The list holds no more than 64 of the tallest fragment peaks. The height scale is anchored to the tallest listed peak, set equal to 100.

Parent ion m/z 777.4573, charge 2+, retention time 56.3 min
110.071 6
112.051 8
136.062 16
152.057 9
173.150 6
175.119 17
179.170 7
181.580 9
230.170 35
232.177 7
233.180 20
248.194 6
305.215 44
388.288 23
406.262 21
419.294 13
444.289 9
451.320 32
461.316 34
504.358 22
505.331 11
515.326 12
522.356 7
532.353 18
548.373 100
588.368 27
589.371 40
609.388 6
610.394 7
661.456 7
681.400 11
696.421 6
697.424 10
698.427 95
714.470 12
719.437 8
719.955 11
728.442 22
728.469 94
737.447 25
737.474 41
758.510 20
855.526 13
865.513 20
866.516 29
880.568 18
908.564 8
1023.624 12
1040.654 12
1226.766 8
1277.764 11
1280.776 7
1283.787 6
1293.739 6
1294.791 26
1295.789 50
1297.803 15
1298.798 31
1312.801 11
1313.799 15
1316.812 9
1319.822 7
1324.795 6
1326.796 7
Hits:
1. [+304.2071]-RAPS[+79.9663]PLPK[+304.2071] (prob. 99%)
Calculated monoisotopic mass: 1552.8988 Da | Cleavages seen: 6 of 7 | Source protein: Ubiquitin-associated domain-containing protein 1 (UBAC1, Q9BSL1) | Taxon: Homo sapiens | Measured neutral mass: 1552.900 Da
Ion assignments:
110.071 6 unknown
112.051 8 unknown
136.062 16 unknown
152.057 9 unknown
173.150 6 unknown
175.119 17 unknown
179.170 7 unknown
181.580 9 unknown
230.170 35 unknown
232.177 7 unknown
233.180 20 unknown
248.194 6 unknown
305.215 44 whole tag
388.288 23 unknown
406.262 21 unknown
419.294 13 unknown
444.289 9 unknown
451.320 32 y1+
461.316 34 b1+
504.358 22 a2+
505.331 11 unknown
515.326 12 b2-NH3+
522.356 7 unknown
532.353 18 b2+
548.373 100 y2+
588.368 27 unknown
589.371 40 unknown
609.388 6 unknown
610.394 7 unknown
661.456 7 y3+
681.400 11 unknown
696.421 6 unknown
697.424 10 unknown
698.427 95 b4-H3PO4+
714.470 12 unknown
719.437 8 unknown
719.955 11 unknown
728.442 22 unknown
728.469 94 prec-H3PO4++
737.447 25 unknown
737.474 41 unknown
758.510 20 y4+
855.526 13 unknown
865.513 20 unknown
866.516 29 unknown
880.568 18 unknown
908.564 8 b6-H3PO4+
1023.624 12 unknown
1040.654 12 unknown
1226.766 8 unknown
1277.764 11 unknown
1280.776 7 unknown
1283.787 6 unknown
1293.739 6 unknown
1294.791 26 unknown
1295.789 50 unknown
1297.803 15 unknown
1298.798 31 unknown
1312.801 11 unknown
1313.799 15 unknown
1316.812 9 unknown
1319.822 7 unknown
1324.795 6 unknown
1326.796 7 unknown

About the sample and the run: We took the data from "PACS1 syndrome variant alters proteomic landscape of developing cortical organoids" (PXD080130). Source organism: Homo sapiens. The sample: material: cortical organoids. Proteins were proteolysed with trypsin. MS instrument: Orbitrap Fusion Lumos | fragmentation: HCD.